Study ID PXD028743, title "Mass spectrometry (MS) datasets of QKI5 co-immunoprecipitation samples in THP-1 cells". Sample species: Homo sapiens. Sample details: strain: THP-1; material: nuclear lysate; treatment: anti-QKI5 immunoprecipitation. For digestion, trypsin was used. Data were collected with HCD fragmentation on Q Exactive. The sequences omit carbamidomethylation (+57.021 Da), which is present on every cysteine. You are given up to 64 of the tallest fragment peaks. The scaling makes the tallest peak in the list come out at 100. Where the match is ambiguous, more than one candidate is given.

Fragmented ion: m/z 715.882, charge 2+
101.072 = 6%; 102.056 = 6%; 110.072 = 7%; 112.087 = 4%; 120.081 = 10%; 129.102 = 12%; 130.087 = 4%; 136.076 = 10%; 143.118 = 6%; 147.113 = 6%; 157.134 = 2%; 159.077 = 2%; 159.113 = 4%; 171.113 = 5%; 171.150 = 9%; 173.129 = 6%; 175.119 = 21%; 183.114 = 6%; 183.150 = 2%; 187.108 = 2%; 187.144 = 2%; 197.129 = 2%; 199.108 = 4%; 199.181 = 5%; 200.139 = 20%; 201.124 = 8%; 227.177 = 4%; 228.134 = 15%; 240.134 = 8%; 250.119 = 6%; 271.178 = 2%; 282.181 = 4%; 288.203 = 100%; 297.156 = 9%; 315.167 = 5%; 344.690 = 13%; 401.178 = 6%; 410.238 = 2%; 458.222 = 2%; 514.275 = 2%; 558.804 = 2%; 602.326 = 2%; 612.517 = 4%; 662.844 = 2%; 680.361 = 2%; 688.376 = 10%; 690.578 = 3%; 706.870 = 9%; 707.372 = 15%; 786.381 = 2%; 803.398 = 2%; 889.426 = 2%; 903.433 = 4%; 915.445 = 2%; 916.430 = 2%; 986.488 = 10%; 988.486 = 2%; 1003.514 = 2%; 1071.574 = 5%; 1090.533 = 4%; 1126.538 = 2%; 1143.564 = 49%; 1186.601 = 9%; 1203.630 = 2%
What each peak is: immonium E (102.056) | immonium R-17 (112.087) | int(LS-28) (173.129) | y1 (175.119) | int(LS-18) (183.114) | a2 (200.139) | int(LS) (201.124) | b2 (228.134) | y2-17 (271.178) | y2 (288.203) | b3-18 (297.156) | b3 (315.167) | int(DER) (401.178) | b4-18 (410.238) | y9^2 (558.804) | y10^2 (602.326) | y5 (688.376) | prec-17^2 (707.372) | y6-17 (786.381) | y6 (803.398) | y8-17 (986.488) | y8 (1003.514) | b10-17 (1126.538) | b10 (1143.564) | y10-17 (1186.601) | y10 (1203.630)
Top candidate: NLSLSIDERDLR, 0.99
Modifications: none | Formula: C59H103N19O22 | Monoisotopic mass: 1429.7525 Da | Bond coverage: 7 of 11 | From protein: RNA-binding protein 12B (RBM12B, Q8IXT5) | Protein positions: 290-301 | Measured neutral mass: 1429.749 Da | Order taken from the database: N1-L2, S5-I6, E8-D10